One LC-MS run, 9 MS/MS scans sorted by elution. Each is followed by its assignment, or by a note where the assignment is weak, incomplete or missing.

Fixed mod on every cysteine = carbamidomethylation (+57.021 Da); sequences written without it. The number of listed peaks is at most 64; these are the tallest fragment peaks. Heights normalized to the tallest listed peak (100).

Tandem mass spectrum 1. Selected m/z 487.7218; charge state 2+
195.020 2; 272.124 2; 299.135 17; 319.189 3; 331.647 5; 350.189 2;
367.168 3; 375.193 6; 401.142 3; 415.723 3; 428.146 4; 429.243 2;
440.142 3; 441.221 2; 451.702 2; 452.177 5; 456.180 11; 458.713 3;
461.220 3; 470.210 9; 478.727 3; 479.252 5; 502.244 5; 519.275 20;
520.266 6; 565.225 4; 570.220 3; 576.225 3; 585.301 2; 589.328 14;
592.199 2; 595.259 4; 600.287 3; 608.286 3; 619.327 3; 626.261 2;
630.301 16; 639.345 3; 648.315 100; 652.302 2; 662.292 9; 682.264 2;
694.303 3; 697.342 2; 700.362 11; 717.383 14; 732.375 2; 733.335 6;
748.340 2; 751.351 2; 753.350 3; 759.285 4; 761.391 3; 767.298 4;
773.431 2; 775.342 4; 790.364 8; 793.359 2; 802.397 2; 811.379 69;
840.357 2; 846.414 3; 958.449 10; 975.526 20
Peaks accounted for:
272.124,int(AEA)
299.135,a2
456.180,b3
478.727,parent-H2O 2+
502.244,y5-NH3
519.275,y5
630.301,y6-H2O
648.315,y6
793.359,y7-H2O
811.379,y7
Candidate peptides:
#1 YYEAEATK | 0.80

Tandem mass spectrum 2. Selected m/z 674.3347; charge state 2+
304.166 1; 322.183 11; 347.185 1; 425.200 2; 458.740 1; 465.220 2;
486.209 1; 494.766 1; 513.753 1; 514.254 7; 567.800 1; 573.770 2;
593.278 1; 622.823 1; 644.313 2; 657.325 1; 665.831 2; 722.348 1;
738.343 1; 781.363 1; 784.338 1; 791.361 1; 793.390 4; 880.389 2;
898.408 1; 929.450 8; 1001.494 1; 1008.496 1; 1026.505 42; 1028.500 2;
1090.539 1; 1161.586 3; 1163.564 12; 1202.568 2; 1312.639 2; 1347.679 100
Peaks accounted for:
322.183,b3
347.185,y3
425.200,int(PPTE)
465.220,y9 2+
513.753,y10 2+
573.770,y11-NH3 2+
665.831,parent-NH3 2+
929.450,y9
1001.494,b10
1008.496,y10-H2O
1026.505,y10
1163.564,y11
1347.679,parent
Candidate peptides:
#1 ALHPPPTEASEAK | 0.90
Cleavages seen: 4 of 12
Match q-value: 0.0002

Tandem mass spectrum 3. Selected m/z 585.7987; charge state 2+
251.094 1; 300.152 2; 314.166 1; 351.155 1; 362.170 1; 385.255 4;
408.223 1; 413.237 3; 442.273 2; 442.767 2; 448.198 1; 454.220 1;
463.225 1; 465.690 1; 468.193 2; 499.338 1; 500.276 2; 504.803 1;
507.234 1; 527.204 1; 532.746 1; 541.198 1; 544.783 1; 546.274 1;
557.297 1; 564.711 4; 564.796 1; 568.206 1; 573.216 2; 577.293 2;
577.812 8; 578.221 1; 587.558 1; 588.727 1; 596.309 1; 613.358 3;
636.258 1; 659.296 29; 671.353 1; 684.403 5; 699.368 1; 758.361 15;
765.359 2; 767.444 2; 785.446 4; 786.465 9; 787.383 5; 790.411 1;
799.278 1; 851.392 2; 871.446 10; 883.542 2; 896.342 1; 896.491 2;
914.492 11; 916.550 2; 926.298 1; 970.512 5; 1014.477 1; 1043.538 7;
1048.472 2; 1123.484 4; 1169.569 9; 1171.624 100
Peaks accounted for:
300.152,b3
413.237,b4
448.198,y4
577.293,parent-NH3 2+
659.296,y6
758.361,y7
871.446,y8
970.512,y9
Candidate peptides:
#1 AEVLVPNDGEK | 0.99
Cleavages seen: 5 of 10
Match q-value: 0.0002

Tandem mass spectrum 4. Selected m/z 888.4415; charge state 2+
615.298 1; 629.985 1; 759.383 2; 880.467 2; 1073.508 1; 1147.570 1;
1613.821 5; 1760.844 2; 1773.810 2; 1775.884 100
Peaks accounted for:
1073.508,b10
1775.884,parent
Candidate peptides:
#1 YPQAGIQSEVTAQQQK | 0.60

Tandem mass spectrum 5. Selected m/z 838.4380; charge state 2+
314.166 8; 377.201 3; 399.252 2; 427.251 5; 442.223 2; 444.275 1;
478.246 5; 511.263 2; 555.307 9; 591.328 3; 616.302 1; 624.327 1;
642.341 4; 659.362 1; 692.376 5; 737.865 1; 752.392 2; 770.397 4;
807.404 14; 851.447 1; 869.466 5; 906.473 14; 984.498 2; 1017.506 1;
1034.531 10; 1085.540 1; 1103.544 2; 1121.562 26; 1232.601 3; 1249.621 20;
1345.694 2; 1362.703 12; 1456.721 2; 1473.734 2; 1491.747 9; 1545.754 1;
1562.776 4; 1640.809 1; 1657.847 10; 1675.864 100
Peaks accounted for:
314.166,b3
377.201,y3
427.251,b4
442.223,int(AELQ)
478.246,y4
555.307,b5
591.328,y5
616.302,y11-H2O 2+
624.327,b6-H2O
642.341,b6
692.376,y6
737.865,y13-NH3 2+
752.392,b7-H2O
770.397,b7
807.404,y7
851.447,b8-H2O
869.466,b8
906.473,y8
984.498,b9
1017.506,y9-NH3
1034.531,y9
1085.540,b10
1103.544,y10-H2O
1121.562,y10
1232.601,y11-NH3
1249.621,y11
1345.694,y12-NH3
1362.703,y12
1473.734,y13-H2O
1491.747,y13
1545.754,y14-NH3
1562.776,y14
1675.864,parent
Candidate peptides:
#1 LAELQSQVDTLTTEK | 0.99
Cleavages seen: 12 of 14
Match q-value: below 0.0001

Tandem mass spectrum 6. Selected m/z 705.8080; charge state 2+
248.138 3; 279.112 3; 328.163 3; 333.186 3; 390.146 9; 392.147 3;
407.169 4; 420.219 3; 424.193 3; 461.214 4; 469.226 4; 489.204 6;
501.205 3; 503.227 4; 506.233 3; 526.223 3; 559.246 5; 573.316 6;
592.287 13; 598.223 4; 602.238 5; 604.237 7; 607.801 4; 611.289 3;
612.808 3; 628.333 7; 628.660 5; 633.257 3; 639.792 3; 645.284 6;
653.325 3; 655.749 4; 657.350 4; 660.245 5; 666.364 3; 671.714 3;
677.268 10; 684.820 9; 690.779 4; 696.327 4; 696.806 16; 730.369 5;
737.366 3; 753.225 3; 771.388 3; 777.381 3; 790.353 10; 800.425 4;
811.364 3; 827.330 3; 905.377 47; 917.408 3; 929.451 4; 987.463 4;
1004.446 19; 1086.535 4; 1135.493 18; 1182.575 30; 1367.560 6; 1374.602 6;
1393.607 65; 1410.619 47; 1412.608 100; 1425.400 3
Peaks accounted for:
248.138,a2
390.146,b3-NH3
407.169,b3
559.246,y10-H2O 2+
604.237,b5-NH3
660.245,y6-NH3
677.268,y6
696.806,parent-H2O 2+
790.353,y7
905.377,y8
1004.446,y9
1135.493,y10
1410.619,parent
Candidate peptides:
#1 QFMVDINDDADK | 0.90
Cleavages seen: 5 of 11
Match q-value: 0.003

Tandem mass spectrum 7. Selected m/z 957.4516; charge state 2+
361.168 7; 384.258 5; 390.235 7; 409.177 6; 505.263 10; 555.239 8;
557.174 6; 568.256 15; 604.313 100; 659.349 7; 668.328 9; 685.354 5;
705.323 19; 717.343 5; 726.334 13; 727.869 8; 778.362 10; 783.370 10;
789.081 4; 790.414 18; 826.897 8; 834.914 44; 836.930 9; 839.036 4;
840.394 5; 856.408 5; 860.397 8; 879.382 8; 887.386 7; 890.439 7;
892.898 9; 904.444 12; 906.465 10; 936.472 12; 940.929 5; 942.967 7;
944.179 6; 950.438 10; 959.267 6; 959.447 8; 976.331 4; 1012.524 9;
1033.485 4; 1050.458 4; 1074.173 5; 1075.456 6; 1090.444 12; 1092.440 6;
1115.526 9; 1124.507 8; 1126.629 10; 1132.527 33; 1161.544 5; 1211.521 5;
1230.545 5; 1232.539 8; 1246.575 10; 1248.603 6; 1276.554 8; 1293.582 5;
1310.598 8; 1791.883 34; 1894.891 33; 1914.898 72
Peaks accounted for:
505.263,b4
555.239,int(DYIY)
604.313,y5
668.328,b5
705.323,y14 2+
790.414,y7
879.382,b8-NH3
904.444,y9
1050.458,b10-NH3
1115.526,y12-NH3
1124.507,b11
1132.527,y12
1211.521,b12
1246.575,y13
1293.582,b13-NH3
1310.598,b13
Candidate peptides:
#1 LDYIYNGGNGGSVPFNAR | 0.90
Cleavages seen: 7 of 17
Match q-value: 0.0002

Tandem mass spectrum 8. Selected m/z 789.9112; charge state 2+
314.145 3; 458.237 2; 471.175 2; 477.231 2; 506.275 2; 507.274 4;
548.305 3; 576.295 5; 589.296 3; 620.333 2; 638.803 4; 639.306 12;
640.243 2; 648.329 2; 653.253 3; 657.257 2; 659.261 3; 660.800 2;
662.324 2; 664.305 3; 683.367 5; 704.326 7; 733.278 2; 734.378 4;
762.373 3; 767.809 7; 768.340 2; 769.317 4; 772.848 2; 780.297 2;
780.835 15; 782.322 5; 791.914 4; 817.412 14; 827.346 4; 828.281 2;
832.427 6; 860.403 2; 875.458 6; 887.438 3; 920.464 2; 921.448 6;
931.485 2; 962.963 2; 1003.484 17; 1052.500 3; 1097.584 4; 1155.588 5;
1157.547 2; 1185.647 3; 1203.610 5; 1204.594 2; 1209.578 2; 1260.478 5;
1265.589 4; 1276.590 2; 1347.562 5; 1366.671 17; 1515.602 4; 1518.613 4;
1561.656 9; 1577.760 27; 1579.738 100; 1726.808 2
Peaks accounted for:
620.333,a7
648.329,b7
662.324,y6
832.427,y8
931.485,y9
1203.610,y13
1366.671,y14
Candidate peptides:
#1 LVYGGGTVGLMGEVAR | 0.90
Cleavages seen: 5 of 15
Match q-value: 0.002

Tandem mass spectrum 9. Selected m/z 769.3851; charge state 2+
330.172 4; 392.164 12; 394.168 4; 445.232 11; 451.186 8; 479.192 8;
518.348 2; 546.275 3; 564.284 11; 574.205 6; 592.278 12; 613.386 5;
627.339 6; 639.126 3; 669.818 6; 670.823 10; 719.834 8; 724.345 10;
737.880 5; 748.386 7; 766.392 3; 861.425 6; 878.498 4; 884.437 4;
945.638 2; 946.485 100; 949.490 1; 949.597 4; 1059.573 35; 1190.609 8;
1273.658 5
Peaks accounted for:
392.164,int(LM(ox)M)
479.192,b4
564.284,a5
592.278,b5
748.386,y6
946.485,y8
1059.573,y9
1190.609,y10
Candidate peptides:
#1 SLM(ox)MLPTDMEIIK | 0.85
#2 SLMM(ox)LPTDMEIIK | 0.05
The fragments leave the site open.
Cleavages seen: 4 of 12
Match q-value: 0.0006

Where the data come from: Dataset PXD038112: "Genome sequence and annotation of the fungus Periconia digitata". The sample comes from Periconia digitata. Sample details: strain: Y3 (CNCM I-4278); material: mycelium. Digestion enzyme: trypsin. The mass spectrometer used for acquisition was timsTOF Pro.